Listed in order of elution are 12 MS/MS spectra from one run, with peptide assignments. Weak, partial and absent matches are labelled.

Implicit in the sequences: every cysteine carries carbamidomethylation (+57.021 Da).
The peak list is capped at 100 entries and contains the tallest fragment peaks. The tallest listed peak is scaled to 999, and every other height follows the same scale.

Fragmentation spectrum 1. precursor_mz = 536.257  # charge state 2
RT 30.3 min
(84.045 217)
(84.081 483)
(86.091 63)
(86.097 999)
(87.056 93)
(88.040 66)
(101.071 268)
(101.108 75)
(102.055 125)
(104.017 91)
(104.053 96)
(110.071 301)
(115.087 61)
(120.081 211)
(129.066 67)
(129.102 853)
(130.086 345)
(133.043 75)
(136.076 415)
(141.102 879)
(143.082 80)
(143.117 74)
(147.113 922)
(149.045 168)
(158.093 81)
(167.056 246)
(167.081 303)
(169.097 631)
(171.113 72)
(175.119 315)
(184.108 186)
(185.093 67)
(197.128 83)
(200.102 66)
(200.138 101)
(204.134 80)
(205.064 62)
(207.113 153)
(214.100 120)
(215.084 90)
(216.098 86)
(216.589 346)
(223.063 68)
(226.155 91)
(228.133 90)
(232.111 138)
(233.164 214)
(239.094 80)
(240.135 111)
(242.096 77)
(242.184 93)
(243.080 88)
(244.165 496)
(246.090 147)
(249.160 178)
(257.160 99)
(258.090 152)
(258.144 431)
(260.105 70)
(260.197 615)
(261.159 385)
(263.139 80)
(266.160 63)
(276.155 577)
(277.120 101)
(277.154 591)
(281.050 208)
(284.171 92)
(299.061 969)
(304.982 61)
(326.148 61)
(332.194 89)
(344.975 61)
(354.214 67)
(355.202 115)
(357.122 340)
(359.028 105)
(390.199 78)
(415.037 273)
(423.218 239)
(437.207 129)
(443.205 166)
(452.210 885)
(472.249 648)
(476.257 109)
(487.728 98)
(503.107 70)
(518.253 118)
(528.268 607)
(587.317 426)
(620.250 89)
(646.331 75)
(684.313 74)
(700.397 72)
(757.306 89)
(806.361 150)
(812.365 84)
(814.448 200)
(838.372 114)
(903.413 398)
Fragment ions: 84.05 [imm Q-NH3] | 84.08 [imm K-NH3] | 101.07 [imm Q] | 101.11 [imm K] | 110.07 [imm H] | 129.10 [y1-H2O+] | 130.09 [y1-NH3+] | 133.04 [imm C(cam)] | 136.08 [imm Y] | 141.10 [a2+] | 147.11 [y1+] | 169.10 [b2+] | 266.16 [y2-H2O+] | 284.17 [y2+] | 452.21 [y7++] | 487.73 [y8++] | 620.25 [internal-PCQYA] | 646.33 [y5+] | 757.31 [internal-PCQYAH] | 806.36 [y6+] | 903.41 [y7+]
First choice: PAPCQYAHK [99%]
Modified residues: only the fixed ones
Cleavages seen: 6 of 8
Specificity: one end was not made by the enzyme
Stretches of unproven order: Q5-A7

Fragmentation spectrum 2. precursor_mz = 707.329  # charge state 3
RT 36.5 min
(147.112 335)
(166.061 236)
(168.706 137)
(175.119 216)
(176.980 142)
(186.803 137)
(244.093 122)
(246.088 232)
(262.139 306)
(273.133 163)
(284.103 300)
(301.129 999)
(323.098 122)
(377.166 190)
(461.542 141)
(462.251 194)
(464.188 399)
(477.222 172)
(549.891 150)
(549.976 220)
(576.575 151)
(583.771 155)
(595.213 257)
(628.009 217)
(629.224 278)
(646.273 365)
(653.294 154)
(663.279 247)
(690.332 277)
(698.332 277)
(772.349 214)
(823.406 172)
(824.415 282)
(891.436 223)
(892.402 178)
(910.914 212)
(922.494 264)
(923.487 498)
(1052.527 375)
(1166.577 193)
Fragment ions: 147.11 [y1+] | 262.14 [y2+] | 273.13 [a2+] | 301.13 [b2+] | 377.17 [y3+] | 464.19 [b3+] | 772.35 [y14++] | 891.44 [y8+]
First choice: YHYINQGESHSVNTIDDK [90%]
Modified residues: none
Cleavages seen: 7 of 17
Stretches of unproven order: Y1-H2, N5-H10, S11-I15

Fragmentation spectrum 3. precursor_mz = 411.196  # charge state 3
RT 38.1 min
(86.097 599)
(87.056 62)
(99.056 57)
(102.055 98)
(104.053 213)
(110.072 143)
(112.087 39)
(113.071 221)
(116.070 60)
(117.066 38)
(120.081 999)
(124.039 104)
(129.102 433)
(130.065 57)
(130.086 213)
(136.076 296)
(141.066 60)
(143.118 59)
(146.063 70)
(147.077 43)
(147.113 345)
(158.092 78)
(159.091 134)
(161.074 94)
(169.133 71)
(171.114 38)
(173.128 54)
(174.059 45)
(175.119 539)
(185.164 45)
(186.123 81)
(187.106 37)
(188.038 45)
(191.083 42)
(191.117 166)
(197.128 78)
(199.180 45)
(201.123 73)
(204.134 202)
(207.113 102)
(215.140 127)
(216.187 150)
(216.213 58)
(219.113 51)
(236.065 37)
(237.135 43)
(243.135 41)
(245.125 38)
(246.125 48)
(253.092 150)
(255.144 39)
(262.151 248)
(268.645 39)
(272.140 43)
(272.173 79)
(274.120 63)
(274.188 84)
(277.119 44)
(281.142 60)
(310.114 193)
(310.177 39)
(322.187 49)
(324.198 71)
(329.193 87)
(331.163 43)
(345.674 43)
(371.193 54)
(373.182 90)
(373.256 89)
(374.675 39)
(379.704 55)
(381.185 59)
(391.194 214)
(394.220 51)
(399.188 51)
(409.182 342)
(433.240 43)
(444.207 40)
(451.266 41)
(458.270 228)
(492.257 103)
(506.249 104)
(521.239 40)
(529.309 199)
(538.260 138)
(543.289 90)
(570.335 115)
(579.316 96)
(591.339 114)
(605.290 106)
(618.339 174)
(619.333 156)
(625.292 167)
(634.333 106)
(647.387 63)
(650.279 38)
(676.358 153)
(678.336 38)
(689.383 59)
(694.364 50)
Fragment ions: 102.06 [imm E] | 110.07 [imm H] | 112.09 [imm R-NH3] | 120.08 [imm F] | 158.09 [y1-NH3+] | 175.12 [y1+] | 245.13 [y2-NH3+] | 253.09 [b2+] | 262.15 [y2+] | 310.11 [b3+] | 373.18 [y3-H2O+] | 381.19 [a4+] | 391.19 [y3+] | 409.18 [b4+] | 521.24 [y4-NH3+] | 538.26 [y4+] | 625.29 [y5+]
First choice: DHGVPTSFESR [99%]
Modified residues: none
Cleavages seen: 8 of 10
Specificity: one end was not made by the enzyme
Stretches of unproven order: D1-H2, P5-T6

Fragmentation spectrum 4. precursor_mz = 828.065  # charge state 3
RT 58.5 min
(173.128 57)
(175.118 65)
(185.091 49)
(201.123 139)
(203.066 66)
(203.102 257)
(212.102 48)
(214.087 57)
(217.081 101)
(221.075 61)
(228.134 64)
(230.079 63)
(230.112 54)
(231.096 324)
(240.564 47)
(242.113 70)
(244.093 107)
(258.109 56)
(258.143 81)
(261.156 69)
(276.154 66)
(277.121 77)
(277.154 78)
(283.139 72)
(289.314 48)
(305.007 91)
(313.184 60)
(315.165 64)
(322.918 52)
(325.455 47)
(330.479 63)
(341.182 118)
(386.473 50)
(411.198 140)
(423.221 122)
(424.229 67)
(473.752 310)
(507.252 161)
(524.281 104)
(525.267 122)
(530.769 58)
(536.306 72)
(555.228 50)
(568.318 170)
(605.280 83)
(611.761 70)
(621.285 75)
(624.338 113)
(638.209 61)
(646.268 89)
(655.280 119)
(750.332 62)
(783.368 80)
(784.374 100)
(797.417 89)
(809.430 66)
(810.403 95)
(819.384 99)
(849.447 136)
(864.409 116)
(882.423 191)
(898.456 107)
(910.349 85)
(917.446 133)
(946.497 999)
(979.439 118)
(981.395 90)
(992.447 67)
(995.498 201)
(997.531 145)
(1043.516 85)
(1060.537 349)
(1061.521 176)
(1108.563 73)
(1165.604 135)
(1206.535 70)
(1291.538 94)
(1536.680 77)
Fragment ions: 173.13 [internal-SL-CO] | 201.12 [internal-SL] | 203.10 [a2+] | 212.10 [internal-NP] | 228.13 [internal-QV] | 231.10 [b2+] | 244.09 [internal-EN] | 258.14 [y2-H2O+] | 276.15 [y2+] | 283.14 [internal-PGQ] | 315.17 [internal-NSL] | 411.20 [internal-PGQQ] | 423.22 [y3+] | 473.75 [y8++] | 524.28 [internal-PGQQI] | 530.77 [y9++] | 536.31 [y4+] | 611.76 [b10++] | 646.27 [b11-H2O++] | 655.28 [b11++] | 849.45 [y7+] | 864.41 [b7+] | 946.50 [y8+] | 979.44 [b8+] | 1043.52 [y9-NH3+] | 1060.54 [y9+] | 1291.54 [b11-H2O+] | 1536.68 [b13+]
First choice: SE[Methyl]YDKQVDENSLNPGQQIFEK [50%]; else SEYD[Methyl]KQVDENSLNPGQQIFEK [30%]; else SEYDK[Methyl]QVDENSLNPGQQIFEK [5%]
Localization is not certain.

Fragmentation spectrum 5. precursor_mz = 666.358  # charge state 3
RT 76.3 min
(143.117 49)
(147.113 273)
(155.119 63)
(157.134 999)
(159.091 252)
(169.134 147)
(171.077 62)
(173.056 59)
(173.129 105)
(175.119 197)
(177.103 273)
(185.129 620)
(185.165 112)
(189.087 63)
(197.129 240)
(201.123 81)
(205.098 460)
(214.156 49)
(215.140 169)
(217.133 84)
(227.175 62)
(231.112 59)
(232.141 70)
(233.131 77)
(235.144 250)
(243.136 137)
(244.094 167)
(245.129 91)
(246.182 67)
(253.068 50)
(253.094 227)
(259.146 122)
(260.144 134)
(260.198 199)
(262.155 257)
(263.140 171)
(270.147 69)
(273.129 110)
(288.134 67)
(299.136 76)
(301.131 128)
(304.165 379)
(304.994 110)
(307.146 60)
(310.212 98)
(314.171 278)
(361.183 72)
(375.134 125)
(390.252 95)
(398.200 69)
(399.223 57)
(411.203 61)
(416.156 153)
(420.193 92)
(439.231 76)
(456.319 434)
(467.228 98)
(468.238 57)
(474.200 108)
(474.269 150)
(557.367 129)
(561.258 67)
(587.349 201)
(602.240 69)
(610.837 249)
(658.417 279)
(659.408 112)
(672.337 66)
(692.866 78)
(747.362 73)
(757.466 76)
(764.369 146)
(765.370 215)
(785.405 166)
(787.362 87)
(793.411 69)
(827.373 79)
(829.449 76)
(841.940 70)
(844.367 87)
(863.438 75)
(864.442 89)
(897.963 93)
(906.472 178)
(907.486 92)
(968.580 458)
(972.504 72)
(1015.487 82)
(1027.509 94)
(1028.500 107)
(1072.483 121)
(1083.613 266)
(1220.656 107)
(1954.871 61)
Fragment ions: 147.11 [y1+] | 157.13 [a2+] | 159.09 [imm W] | 185.13 [b2+] | 260.20 [y2+] | 310.21 [internal-PVL] | 314.17 [b3+] | 399.22 [internal-VTTP] | 416.16 [internal-YHD] | 456.32 [y4+] | 557.37 [y5+] | 602.24 [internal-WYHD] | 610.84 [y11++] | 658.42 [y6+] | 785.41 [y13++] | 897.96 [y15-NH3++] | 906.47 [y15++] | 968.58 [y9+] | 1083.61 [y10+] | 1220.66 [y11+]
First choice: ALELWYHDPNVTTPVLK via the M+1 peak [99%]
Modified residues: none
Cleavages seen: 11 of 16
Stretches of unproven order: A1-L2, W5-Y6, P9-V11, P14-V15

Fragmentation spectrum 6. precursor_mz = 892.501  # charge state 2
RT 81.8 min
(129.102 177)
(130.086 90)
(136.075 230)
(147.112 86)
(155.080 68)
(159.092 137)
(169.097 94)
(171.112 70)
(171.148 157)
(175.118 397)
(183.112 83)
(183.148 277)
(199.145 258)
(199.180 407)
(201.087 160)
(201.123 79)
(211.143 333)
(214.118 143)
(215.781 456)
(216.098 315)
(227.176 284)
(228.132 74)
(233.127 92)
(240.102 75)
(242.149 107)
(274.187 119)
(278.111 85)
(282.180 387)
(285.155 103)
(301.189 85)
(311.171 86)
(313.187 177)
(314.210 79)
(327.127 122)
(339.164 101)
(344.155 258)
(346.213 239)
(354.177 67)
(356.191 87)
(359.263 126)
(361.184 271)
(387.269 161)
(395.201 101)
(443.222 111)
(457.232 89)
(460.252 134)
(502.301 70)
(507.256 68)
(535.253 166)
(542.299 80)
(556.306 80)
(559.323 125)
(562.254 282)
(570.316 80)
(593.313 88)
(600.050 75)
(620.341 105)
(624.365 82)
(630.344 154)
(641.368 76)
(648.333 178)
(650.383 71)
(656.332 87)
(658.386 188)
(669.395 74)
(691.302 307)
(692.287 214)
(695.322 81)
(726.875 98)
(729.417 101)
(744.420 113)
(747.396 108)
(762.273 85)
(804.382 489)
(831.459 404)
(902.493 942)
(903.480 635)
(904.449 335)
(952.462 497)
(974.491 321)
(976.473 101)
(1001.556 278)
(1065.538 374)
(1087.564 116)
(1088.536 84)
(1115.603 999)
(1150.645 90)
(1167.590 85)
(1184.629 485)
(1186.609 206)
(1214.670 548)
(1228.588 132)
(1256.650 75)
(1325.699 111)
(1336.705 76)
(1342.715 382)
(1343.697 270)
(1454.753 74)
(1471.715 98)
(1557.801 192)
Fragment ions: no assignments
First choice: unassigned

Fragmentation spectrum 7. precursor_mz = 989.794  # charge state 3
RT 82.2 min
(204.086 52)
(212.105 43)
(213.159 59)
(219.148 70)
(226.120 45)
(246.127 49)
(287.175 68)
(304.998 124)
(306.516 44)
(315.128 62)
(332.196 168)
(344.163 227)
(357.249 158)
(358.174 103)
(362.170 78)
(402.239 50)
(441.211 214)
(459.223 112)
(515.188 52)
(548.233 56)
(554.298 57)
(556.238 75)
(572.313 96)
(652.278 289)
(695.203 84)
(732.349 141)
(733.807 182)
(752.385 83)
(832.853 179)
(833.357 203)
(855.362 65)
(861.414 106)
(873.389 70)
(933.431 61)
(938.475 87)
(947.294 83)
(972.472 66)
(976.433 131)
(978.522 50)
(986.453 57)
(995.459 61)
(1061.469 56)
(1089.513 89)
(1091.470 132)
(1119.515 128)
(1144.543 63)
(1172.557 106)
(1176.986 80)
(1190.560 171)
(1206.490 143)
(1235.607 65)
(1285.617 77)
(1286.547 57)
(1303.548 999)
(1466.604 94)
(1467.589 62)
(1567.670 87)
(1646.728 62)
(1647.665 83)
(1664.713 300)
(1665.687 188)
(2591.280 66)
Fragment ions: 441.21 [b6-H2O+] | 459.22 [b6+] | 554.30 [b7-H2O+] | 572.31 [b7+] | 855.36 [y17++] | 933.43 [y18++] | 938.48 [y9-H2O+] | 1061.47 [b22-H2O++]
First choice: LGSGGSISVSQQ[Deamidated]RM[Oxidation]GFNSGGSQTSVGSSYK [20%]; else LGSGGSISVSQQRM[Oxidation]GFN[Deamidated]SGGSQTSVGSSYK [15%]; else LGSGGSISVSQ[Deamidated]QRM[Oxidation]GFNSGGSQTSVGSSYK [15%]; else LGSGGSISVSQQRM[Oxidation]GFNSGGSQTSVGSSYK via the M+1 peak [5%]
A deamidated peptide is hard to tell from a heavier isotope of the unmodified one.

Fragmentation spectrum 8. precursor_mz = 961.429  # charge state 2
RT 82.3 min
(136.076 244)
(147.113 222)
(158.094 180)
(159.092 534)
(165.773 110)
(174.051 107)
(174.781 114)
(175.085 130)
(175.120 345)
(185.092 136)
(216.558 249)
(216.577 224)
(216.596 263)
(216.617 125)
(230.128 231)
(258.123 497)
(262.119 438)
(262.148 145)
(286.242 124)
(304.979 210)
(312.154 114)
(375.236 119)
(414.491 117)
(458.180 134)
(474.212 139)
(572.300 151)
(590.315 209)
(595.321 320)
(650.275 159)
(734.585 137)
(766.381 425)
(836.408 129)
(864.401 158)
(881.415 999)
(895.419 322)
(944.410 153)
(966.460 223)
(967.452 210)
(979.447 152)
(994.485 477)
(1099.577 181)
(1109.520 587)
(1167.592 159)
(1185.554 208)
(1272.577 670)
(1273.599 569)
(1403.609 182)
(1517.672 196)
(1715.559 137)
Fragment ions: 136.08 [imm Y] | 158.09 [y1-NH3+] | 159.09 [imm W] | 175.12 [y1+] | 230.13 [a2+] | 258.12 [b2+] | 262.12 [internal-FN] | 262.15 [y2+] | 375.24 [y3+] | 595.32 [y5+] | 650.28 [b5+] | 766.38 [y7+] | 864.40 [y8-NH3+] | 881.42 [y8+] | 994.49 [y9+] | 1109.52 [y10+] | 1272.58 [y11+] | 1403.61 [y12+] | 1517.67 [y13+]
First choice: WAFNMYDIN[Deamidated]GNGYISR [98%]
Modified residues: deamidation on N9
Cleavages seen: 12 of 15
Stretches of unproven order: W1-A2, G10-N11, G12-Y13

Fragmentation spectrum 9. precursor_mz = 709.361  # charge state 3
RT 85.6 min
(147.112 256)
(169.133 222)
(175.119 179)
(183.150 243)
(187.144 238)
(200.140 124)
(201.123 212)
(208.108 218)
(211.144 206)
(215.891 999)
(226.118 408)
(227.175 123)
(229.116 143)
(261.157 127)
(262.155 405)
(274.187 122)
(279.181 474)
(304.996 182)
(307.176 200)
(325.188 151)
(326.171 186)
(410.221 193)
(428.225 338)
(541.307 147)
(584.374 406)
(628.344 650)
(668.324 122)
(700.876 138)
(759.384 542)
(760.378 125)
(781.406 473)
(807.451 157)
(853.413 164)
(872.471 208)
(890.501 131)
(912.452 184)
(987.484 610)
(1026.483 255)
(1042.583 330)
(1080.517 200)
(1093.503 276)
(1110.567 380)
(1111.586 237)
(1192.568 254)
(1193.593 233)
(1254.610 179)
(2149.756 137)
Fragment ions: no assignments
First choice: no confident match

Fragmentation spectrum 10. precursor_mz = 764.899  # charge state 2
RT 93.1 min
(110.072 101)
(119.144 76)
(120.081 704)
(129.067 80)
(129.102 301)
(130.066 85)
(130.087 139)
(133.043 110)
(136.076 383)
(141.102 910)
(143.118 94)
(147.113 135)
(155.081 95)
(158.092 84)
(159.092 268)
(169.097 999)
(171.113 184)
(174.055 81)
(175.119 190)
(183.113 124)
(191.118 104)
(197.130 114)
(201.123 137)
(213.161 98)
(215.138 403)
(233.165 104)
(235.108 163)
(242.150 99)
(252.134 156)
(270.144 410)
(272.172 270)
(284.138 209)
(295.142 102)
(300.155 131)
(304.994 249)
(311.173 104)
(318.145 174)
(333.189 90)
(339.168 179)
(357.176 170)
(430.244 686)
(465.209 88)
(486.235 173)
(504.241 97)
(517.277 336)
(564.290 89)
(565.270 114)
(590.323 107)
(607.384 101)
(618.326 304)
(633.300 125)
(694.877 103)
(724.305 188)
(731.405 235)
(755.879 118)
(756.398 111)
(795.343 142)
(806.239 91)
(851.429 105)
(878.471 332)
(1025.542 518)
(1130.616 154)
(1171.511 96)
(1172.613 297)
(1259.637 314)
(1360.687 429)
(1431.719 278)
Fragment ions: 120.08 [imm F] | 129.10 [y1-H2O+] | 130.09 [y1-NH3+] | 141.10 [a2+] | 147.11 [y1+] | 159.09 [imm W] | 169.10 [b2+] | 197.13 [internal-LT-H2O] | 215.14 [internal-LT] | 235.11 [internal-SF] | 242.15 [a3+] | 252.13 [b3-H2O+] | 270.14 [b3+] | 284.14 [internal-PW] | 295.14 [internal-FF] | 333.19 [y2+] | 339.17 [b4-H2O+] | 357.18 [b4+] | 430.24 [y3+] | 486.24 [b5-H2O+] | 504.24 [b5+] | 517.28 [y4+] | 618.33 [y5+] | 633.30 [b6-H2O+] | 731.41 [y6+] | 755.88 [precursor-H2O++] | 878.47 [y7+] | 1025.54 [y8+] | 1172.61 [y9+] | 1259.64 [y10+] | 1360.69 [y11+] | 1431.72 [y12+]
First choice: PATSFFFLTSPWK [99%]
Modified residues: none
Cleavages seen: 12 of 12
Stretches of unproven order: none

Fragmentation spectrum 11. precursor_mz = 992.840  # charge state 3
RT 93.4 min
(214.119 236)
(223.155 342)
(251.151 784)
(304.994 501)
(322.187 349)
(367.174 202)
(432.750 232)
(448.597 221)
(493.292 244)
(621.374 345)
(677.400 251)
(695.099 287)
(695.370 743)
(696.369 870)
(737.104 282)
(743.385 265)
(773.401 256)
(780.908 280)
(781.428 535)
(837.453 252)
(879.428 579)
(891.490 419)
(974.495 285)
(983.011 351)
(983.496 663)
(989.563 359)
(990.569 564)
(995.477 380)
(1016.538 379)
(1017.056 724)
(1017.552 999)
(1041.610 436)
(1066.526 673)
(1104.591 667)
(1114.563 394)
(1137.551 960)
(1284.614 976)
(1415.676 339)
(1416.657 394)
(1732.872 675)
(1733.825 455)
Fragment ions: 322.19 [internal-LHA] | 621.37 [y5+] | 677.40 [b6+] | 780.91 [b14++] | 837.45 [y7+] | 891.49 [b8+] | 990.57 [b9+] | 1066.53 [y9+] | 1104.59 [b10+] | 1137.55 [y10+] | 1284.61 [y11+] | 1415.68 [y12+]
First choice: ELLHAIDVVNLTNQMFANDTDYVIAR via the M+1 peak [85%]
Modified residues: none
Cleavages seen: 10 of 25
Stretches of unproven order: E1-I6, D7-V8, L11-Q14, N18-D19, T20-D21, Y22-R26

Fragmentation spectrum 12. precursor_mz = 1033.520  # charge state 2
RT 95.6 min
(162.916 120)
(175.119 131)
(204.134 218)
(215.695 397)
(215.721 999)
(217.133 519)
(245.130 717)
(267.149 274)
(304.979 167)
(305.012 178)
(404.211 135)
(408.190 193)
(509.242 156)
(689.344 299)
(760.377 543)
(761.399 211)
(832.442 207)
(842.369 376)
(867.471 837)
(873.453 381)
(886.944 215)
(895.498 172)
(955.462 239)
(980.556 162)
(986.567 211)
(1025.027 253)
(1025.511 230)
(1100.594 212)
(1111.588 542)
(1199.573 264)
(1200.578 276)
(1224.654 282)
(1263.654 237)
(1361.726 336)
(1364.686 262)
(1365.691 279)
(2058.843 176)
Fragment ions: no assignments
First choice: not identified

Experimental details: Proteolysis: trypsin. MS2 spectra: HCD, acquired on Q Exactive HF-X.